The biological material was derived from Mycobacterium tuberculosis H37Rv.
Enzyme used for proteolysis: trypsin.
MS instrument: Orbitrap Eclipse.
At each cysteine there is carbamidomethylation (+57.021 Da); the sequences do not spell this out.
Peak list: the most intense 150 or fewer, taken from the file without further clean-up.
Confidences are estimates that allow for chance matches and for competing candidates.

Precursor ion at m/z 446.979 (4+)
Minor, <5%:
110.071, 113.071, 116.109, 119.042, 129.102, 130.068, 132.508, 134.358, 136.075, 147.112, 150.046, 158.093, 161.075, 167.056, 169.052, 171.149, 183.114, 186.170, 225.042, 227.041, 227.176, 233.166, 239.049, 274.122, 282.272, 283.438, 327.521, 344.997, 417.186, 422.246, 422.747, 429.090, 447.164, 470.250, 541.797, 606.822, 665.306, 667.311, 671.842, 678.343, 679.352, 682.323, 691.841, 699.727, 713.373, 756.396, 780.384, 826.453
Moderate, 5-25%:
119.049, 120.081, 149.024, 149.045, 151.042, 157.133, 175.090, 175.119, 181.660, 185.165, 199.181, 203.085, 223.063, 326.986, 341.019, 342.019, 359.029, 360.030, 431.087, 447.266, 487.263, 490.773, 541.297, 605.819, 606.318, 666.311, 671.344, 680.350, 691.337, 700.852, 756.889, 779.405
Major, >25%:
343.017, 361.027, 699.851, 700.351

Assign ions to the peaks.
175.119 y1; 487.263 y4; 422.246 y7^2; 490.773 y8^2; 327.521 y8^3; 541.297 y9^2; 605.819 y10^2; 671.344 y11^2; 699.851 y12^2; 756.396 y13^2; 203.085 b2; 274.122 b3; 158.093 y1-NH3; 713.373 y6-NH3; 826.453 y7-NH3; 691.337 y12-NH3^2; 175.090 a2; 110.071 H immonium; 422.747 y7^2 M+1; 541.797 y9^2 M+1; 606.318 y10^2 M+1; 606.822 y10^2 M+2; 671.842 y11^2 M+1; 691.841 y12-NH3^2 M+1; 700.351 y12^2 M+1; 700.852 y12^2 M+2

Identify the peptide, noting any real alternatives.
MAAIGMETHLSRPTNR - very strong

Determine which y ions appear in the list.
y1, y4, y7, y8, y9, y10, y11, y12 and y13.

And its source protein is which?
N-acetylmuramoyl-L-alanine amidase CwlM (cwlM, L7N653), residues 232 to 247.